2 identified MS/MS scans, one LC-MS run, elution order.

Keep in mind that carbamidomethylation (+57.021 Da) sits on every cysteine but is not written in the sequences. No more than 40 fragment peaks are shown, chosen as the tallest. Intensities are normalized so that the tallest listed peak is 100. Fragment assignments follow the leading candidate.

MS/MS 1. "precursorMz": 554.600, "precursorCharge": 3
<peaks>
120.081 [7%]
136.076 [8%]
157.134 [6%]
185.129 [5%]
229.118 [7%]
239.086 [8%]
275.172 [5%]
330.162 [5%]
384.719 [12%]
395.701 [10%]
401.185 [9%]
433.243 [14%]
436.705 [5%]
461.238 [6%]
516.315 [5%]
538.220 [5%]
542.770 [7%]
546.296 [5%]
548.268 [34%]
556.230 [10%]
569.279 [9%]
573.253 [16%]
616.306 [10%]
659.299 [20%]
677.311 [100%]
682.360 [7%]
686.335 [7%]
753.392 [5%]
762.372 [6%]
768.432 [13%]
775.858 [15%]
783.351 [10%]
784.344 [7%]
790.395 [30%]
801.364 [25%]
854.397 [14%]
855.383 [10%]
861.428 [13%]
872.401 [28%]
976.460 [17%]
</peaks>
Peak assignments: [(275.172, "y2 +QK"), (433.243, "y4 +GT"), (548.268, "y5 +D"), (677.311, "y6 +E"), (790.395, "y7 +I"), (395.701, "y7 2+"), (861.428, "y8 +A"), (976.460, "y9 +D"), (573.253, "b5"), (686.335, "b6 +L"), (801.364, "b7 +D"), (872.401, "b8 +A"), (659.299, "y6-H2O"), (556.230, "b5-NH3"), (783.351, "b7-H2O"), (784.344, "b7-NH3"), (854.397, "b8-H2O"), (157.134, "internal-AI-CO"), (185.129, "internal-AI"), (229.118, "internal-LN(deam)")]
Best hit: QLN(deam)DTLDAIEDGTQK
Confidence: very high, 98%

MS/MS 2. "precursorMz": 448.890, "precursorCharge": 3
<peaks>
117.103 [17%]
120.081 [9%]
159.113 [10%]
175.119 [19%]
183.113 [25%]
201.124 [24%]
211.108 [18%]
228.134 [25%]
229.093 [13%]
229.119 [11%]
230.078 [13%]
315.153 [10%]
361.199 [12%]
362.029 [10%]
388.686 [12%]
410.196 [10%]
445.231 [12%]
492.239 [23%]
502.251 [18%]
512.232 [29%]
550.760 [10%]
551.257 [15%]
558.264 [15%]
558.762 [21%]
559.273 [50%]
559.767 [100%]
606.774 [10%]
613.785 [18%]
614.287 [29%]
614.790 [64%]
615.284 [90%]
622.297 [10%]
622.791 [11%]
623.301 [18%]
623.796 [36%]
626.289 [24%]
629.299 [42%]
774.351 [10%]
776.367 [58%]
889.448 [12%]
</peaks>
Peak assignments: [(175.119, "y1 +R"), (361.199, "y2 +W"), (492.239, "y3 +M"), (629.299, "y4 +H"), (315.153, "y4 2+"), (776.367, "y5 +F"), (388.686, "y5 2+"), (889.448, "y6 +I"), (445.231, "y6 2+"), (502.251, "y7 2+ +N"), (559.273, "y8 2+ +N"), (623.301, "y9 2+ +Q"), (228.134, "b2 +VQ"), (550.760, "y8-NH3 2+"), (614.790, "y9-NH3 2+"), (211.108, "b2-NH3"), (229.093, "internal-NN"), (120.081, "imm. F")]
Best hit: VQNNIFHMWR
Confidence: high, 90%

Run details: Sample organism: Homo sapiens. Cleavage enzyme: trypsin. The fragmentation method was HCD.